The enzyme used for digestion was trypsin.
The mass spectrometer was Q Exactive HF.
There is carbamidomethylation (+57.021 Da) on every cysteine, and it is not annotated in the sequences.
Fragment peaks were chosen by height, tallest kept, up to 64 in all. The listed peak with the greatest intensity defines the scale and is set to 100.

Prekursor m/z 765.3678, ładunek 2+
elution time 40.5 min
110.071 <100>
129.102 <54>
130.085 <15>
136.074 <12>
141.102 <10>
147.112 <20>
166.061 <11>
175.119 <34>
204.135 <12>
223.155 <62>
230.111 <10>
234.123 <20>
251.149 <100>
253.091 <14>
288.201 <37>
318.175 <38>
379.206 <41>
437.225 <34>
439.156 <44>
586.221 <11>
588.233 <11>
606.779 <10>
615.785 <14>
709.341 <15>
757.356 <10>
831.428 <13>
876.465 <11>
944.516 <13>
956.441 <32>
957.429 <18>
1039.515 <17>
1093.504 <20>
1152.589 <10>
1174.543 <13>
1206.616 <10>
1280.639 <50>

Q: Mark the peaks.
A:
147.112 → y1+
204.135 → y2+
318.175 → y3+
831.428 → y8+
944.516 → y9+
1206.616 → y11+
439.156 → b4+
586.221 → b5+
606.779 → b11++
129.102 → y1-H2O+
130.085 → y1-NH3+
110.071 → immonium H

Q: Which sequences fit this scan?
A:
- ADHDFLNANTINGK, 99%

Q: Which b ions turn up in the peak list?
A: b4, b5 and b11.

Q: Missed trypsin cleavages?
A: Missed sites: 0.

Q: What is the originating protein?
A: Uncharacterized protein (A0A7M7H5T0), residues 879 to 892.

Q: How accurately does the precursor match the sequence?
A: Theoretical m/z = 765.3708, thus error = -3.9 ppm.